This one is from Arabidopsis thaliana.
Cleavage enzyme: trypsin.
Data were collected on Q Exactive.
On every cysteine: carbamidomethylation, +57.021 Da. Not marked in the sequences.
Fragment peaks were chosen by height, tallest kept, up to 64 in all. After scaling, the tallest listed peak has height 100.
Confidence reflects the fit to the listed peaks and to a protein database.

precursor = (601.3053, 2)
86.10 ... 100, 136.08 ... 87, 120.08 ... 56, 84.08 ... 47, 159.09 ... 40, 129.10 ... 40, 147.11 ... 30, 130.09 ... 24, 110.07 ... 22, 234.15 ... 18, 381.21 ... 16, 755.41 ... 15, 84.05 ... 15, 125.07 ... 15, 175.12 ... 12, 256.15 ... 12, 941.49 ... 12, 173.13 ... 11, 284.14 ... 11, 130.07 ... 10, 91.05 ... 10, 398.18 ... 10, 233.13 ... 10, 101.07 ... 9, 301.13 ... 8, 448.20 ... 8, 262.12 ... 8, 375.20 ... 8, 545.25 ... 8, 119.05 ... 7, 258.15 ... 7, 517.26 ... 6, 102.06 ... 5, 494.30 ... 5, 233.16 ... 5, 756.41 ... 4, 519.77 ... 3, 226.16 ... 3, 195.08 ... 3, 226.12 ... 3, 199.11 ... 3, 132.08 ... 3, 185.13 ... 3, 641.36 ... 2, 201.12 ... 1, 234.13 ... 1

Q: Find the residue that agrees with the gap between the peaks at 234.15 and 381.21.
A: They sit 147.06 apart, and that matches phenylalanine (F) (residue mass 147.07).

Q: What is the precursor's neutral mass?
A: 1200.596 Da, the result of (m/z minus 1.00728) times 2.

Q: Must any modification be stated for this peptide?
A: The answer is no.

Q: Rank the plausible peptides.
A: YPWNFIFSK (confidence 99%)

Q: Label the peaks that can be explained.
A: 86.10 = imm(L/I); 136.08 = imm(Y); 120.08 = imm(F); 84.08 = imm(K-NH3); 129.10 = y1-H2O; 147.11 = y1; 130.09 = y1-NH3; 234.15 = y2; 381.21 = y3; 755.41 = y6; 256.15 = internal PW-CO; 941.49 = y7; 284.14 = internal PW; 398.18 = internal PWN; 233.13 = a2; 301.13 = internal WN; 448.20 = internal WNF; 262.12 = internal NF; 375.20 = internal NFI; 545.25 = internal PWNF; 494.30 = y4; 519.77 = y8^2+; 641.36 = y5; 234.13 = internal NF-CO

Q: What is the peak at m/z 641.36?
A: m/z 641.36 = y5; the last 5 residues (FIFSK), charge 1+.